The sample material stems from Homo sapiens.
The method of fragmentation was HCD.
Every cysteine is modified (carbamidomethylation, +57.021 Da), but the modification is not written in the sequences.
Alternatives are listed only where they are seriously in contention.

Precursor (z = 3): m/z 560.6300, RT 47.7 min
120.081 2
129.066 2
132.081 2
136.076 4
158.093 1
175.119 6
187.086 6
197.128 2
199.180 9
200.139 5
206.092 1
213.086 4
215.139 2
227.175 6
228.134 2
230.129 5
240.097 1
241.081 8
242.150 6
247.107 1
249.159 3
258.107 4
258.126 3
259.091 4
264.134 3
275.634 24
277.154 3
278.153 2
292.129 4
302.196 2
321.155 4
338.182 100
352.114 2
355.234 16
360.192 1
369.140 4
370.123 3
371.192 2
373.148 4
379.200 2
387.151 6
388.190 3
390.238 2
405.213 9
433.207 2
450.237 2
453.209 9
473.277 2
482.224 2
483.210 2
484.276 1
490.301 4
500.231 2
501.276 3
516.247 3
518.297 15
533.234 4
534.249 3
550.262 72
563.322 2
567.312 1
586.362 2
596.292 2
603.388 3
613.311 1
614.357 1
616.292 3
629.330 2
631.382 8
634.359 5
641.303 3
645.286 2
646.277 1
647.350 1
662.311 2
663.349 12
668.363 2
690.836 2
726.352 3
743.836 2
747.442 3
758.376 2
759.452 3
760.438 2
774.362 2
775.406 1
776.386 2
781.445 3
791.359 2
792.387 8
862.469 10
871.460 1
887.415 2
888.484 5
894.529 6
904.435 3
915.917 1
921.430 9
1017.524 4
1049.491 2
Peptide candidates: {"LLQYIQEEIPDYR": "90%"}
Formula: C77H118N18O24
Theoretical neutral mass: 1678.8566 Da
Error: +6.9 ppm
Explained intensity: 74%
Protein: Phosphoribosyl pyrophosphate synthase-associated protein 2 (PRPSAP2, O60256)
Residues: 169-181
Species: Homo sapiens
Neutral mass: 1678.868 Da
Residues the ladder does not order: none
Fragment assignments:
- 175.119: y1+ +R
- 338.182: y2+ +Y
- 453.209: y3+ +D
- 550.262: y4+ +P
- 275.634: y4++
- 663.349: y5+ +I
- 792.387: y6+ +E
- 921.430: y7+ +E
- 1049.491: y8+ +Q
- 227.175: b2+ +LL
- 355.234: b3+ +Q
- 518.297: b4+ +Y
- 631.382: b5+ +I
- 888.484: b7+ +QE
- 1017.524: b8+ +E
- 158.093: y1-NH3+
- 321.155: y2-NH3+
- 533.234: y4-NH3+
- 516.247: y8-H2O++
- 501.276: b4-NH3+
- 614.357: b5-NH3+
- 871.460: b7-NH3+
- 199.180: a2+
- 490.301: a4+
- 603.388: a5+
- 213.086: internal-PD
- 240.097: internal-QE-H2O
- 241.081: internal-EE-H2O
- 242.150: internal-LQ
- 249.159: internal-YI-CO
- 258.107: internal-QE
- 259.091: internal-EE
- 264.134: internal-QY-CO
- 277.154: internal-YI
- 292.129: internal-QY
- 369.140: internal-QEE-H2O
- 371.192: internal-IQE
- 387.151: internal-QEE
- 405.213: internal-LQY
- 500.231: internal-IQEE
- 136.076: Imm-Y